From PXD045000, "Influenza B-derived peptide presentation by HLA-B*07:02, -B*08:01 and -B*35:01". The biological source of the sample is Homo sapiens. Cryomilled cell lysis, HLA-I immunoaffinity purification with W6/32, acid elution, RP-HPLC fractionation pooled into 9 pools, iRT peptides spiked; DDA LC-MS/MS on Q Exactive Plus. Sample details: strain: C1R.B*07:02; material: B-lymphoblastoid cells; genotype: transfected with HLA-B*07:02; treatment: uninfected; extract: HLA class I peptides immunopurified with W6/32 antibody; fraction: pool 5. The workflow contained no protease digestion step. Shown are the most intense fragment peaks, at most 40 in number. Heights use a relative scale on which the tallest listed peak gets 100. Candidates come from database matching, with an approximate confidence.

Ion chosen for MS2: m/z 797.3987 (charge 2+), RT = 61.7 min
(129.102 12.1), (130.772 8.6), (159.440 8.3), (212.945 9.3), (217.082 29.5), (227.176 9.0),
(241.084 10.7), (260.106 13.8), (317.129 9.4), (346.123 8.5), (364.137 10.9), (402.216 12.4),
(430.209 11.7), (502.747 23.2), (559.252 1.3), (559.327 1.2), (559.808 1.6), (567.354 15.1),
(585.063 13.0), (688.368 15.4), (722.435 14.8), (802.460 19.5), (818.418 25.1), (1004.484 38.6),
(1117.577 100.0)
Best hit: MQGIKM(ox)LGELLEES
Confidence: confident
Chemical formula: C67H116N16O24S2 | Calculated monoisotopic mass: 1592.7790 Da | Precursor mass error: +2.4 ppm | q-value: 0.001 | Source protein: TNFAIP3-interacting protein 1 (TNIP1, Q15025) | Position in protein: 39-52 | Taxon: Homo sapiens | Precursor neutral mass: 1592.783 Da
Labelled peaks: 217.08: y2-H2O+ | 227.18: LL internal | 260.11: b2+ | 317.13: b3+ | 346.12: y3-H2O+ | 364.14: y3+ | 402.22: a4+ | 430.21: b4+ | 502.75: b9++ | 818.42: b7+ | 1004.48: b9+ | 1117.58: b10+